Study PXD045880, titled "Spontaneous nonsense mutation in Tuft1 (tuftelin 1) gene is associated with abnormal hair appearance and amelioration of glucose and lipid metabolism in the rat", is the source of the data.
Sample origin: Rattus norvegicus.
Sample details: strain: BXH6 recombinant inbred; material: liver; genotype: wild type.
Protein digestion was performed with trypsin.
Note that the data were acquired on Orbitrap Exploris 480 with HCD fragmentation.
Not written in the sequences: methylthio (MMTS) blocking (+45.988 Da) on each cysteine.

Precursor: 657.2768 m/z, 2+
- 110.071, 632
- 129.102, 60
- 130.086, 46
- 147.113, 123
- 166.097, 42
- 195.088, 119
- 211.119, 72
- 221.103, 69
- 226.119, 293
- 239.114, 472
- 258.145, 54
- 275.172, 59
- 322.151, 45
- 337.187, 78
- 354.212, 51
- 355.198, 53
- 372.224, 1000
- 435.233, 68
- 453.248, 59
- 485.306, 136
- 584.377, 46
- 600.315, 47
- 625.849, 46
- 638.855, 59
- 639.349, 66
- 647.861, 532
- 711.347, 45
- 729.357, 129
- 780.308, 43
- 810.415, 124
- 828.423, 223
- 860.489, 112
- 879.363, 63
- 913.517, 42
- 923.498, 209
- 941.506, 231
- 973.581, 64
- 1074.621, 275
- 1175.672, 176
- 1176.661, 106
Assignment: ATCLVDEEEMK
Match probability: 90%
Theoretical neutral mass: 1312.5349 Da | Precursor mass error: +3.1 ppm | Bond coverage: 3 of 10 | Protein match: Inter-alpha-trypsin inhibitor heavy chain H1 (Itih1, B2RYM3) | Position in protein: 532-542 | Protein's organism: Rattus norvegicus | Precursor neutral mass: 1312.539 Da | Order not fixed by the main ion series: A1-L4, D6-M10
Matched peaks: 129.102 is y1-H2O, 130.086 is y1-NH3, 147.113 is y1, 780.308 is y6, 879.363 is y7
Another precursor seems to contribute: HTTIFEVLPQK/2 at m/z 656.87, with 239.114 is b2, 275.172 is y2, 372.224 is y3, 453.248 is b4, 485.306 is y4, 584.377 is y5, 600.315 is b5, 729.357 is b6, 828.423 is b7, 860.489 is y7, 941.506 is b8, 1074.621 is y9, 1175.672 is y10